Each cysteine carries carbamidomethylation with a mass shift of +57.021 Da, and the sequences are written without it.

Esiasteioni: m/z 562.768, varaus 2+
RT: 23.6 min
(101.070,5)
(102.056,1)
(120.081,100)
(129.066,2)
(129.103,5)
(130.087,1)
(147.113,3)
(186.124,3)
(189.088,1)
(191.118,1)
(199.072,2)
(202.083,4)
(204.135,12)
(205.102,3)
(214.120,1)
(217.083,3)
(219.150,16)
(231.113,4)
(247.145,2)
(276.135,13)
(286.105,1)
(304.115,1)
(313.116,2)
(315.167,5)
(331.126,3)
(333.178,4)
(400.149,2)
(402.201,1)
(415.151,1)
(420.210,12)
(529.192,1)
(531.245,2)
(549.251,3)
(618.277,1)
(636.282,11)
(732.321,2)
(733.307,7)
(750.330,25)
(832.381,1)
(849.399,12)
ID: GAFVNSESEGK
Estimated confidence: high
Mods: none | Elemental formula: C47H73N13O19 | Explained intensity: 95% | Backbone bonds with an ion: 9 of 10 | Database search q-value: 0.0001 | Protein: Ribokinase (rbsK, A0AA87TEX2) | Location: 223-233 | Observed mass: 1123.521 Da
Peak labels: y1 at 147.113, y2 at 204.135, y3 at 333.178, y4 at 420.210, y5 at 549.251, y6 at 636.282, y7 at 750.330, y8 at 849.399, b2 at 129.066, b3 at 276.135, y1-H2O at 129.103, y1-NH3 at 130.087, y2-H2O at 186.124, y3-H2O at 315.167, y4-H2O at 402.201, y5-H2O at 531.245, y6-H2O at 618.277, y7-H2O at 732.321, y7-NH3 at 733.307, a2 at 101.070, internal SE-CO at 189.088, internal SE-H2O at 199.072, internal NS at 202.083, internal VN at 214.120, internal SE at 217.083, internal FV-CO at 219.150, internal FV at 247.145, internal SES-H2O at 286.105, internal SES at 304.115, internal NSE-H2O at 313.116, internal NSE at 331.126, immonium E at 102.056, immonium F at 120.081

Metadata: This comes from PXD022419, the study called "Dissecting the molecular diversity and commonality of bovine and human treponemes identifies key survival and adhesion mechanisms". Sample conditions: organism: Treponema sp. T19; material: cell pellet. Cleaved with trypsin. Acquisition instrument: Q Exactive.